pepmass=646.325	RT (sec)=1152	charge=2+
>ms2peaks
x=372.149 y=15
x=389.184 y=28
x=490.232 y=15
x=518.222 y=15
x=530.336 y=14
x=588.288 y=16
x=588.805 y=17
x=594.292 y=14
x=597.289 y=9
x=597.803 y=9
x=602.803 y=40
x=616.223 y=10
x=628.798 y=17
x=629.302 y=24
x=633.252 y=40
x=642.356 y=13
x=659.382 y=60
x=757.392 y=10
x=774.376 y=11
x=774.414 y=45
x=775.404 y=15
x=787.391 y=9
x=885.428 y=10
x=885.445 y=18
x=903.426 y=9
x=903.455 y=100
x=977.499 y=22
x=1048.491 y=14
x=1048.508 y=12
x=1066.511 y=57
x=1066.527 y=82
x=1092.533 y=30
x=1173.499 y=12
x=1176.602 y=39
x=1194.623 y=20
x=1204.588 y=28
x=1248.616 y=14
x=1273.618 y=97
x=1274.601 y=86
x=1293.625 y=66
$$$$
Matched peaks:
b3-NH3: 372.149
b3: 389.184
a4: 490.232
b4: 518.222
y4: 530.336
y9-H2O(2+): 588.805
y9(2+): 597.803
b5-NH3: 616.223
b5: 633.252
y5-NH3: 642.356
y5: 659.382
y6-NH3: 757.392
y6: 774.414
y7-H2O: 885.445
y7: 903.455
y8-H2O: 1048.508
y8: 1066.511
y9-H2O: 1176.602
y9: 1194.623
Hits:
- N[-17.0265]KYEDEINKR: 90%
PTMs: ammonia loss on N1
Calculated mass: 1290.6204 Da
Explained intensity: 46%
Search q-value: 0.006

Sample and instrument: Source species: Chryseobacterium nematophagum. Sample conditions: material: culture supernatant (secreted proteins); time: overnight culture; extract: TCA precipitation. Proteolysis: trypsin. The experiment used timsTOF HT as its mass spectrometer.